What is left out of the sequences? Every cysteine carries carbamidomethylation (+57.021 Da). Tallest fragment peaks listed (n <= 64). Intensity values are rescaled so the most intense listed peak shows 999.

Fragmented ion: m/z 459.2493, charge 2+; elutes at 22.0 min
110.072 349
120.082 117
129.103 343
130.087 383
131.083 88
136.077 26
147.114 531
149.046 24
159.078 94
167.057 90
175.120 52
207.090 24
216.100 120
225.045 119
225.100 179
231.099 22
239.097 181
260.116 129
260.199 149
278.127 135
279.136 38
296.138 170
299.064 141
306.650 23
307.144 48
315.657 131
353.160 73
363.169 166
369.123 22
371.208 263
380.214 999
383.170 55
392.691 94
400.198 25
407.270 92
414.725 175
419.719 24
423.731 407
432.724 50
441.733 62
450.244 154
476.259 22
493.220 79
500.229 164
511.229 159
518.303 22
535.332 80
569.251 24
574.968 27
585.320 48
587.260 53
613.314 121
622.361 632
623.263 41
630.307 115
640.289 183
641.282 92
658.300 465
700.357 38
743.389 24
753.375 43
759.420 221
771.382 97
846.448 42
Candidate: ASHSQFIK
Est. probability: 0.99
Error: +8.0 ppm | Explained intensity: 81% | Bond coverage: 7 of 7 | Protein: ADP-ribose pyrophosphatase, mitochondrial (NUDT9, Q9BW91) | Position in protein: 322-329 | Taxon: Homo sapiens | Order not shown by the fragments: none
Ions assigned: 147.114 (y(1)) | 260.199 (y(2)) | 407.270 (y(3)) | 535.332 (y(4)) | 622.361 (y(5)) | 759.420 (y(6)) | 380.214 (y(6)^2+) | 846.448 (y(7)) | 423.731 (y(7)^2+) | 159.078 (b(2)) | 296.138 (b(3)) | 383.170 (b(4)) | 511.229 (b(5)) | 658.300 (b(6)) | 771.382 (b(7)) | 129.103 (y(1)-18) | 130.087 (y(1)-17) | 518.303 (y(4)-17) | 371.208 (y(6)-18^2+) | 414.725 (y(7)-18^2+) | 278.127 (b(3)-18) | 493.220 (b(5)-18) | 640.289 (b(6)-18) | 753.375 (b(7)-18) | 131.083 (a(2)) | 630.307 (a(6)) | 743.389 (a(7)) | 450.244 (prec-18^2+) | 207.090 (int. SH-18) | 216.100 (int. SQ) | 225.100 (int. SH) | 353.160 (int. HSQ) | 363.169 (int. SQF) | 500.229 (int. HSQF) | 110.072 (immonium H) | 120.082 (immonium F)

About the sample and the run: Organism of origin: Homo sapiens. Fragmentation | HCD.